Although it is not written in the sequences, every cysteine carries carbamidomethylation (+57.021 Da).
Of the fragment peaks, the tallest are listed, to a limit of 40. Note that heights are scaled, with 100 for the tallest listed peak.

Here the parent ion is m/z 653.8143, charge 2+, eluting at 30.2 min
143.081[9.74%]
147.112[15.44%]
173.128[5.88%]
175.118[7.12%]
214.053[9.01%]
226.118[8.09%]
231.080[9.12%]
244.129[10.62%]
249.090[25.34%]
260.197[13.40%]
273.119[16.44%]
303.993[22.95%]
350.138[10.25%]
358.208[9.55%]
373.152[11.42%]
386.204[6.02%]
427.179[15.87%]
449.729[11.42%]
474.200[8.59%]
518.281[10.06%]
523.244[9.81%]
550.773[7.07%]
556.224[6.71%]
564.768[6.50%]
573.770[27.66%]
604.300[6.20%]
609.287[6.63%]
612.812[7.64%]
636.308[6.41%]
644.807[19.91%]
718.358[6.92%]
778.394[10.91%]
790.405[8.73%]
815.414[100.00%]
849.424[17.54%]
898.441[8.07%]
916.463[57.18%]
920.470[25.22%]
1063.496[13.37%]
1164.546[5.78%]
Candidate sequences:
1. AATM[+15.9949]TPAEEELK: 99%
Modified residues: oxidation on M4
Elemental formula: C54H91N13O22S
Theoretical neutral mass: 1305.6122 Da
Matched intensity: 70%
Bonds covered: 8 of 11
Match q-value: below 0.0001
Species: Bos taurus
Fragment annotation:
143.081	b2
147.112	y1
226.118	b3-H2O
231.080	int(TM[+15.9949]-H2O)
244.129	b3
249.090	int(TM[+15.9949])
260.197	y2
350.138	int(TM[+15.9949]T)
373.152	b4-H2O
427.179	int(PAEE)
449.729	y8-H2O++
474.200	b5-H2O
518.281	y4
523.244	y9-H2O++
556.224	int(PAEEE)
573.770	y10-H2O++
609.287	y11-H2O++
644.807	precursor-H2O++
718.358	y6
815.414	y7
916.463	y8
1063.496	y9
1164.546	y10

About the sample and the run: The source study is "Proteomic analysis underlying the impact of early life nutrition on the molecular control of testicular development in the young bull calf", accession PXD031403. organism=Bos taurus. Sample details: material: testes parenchyma. Digestion enzyme: trypsin. Fragmentation: HCD; instrument: Q Exactive.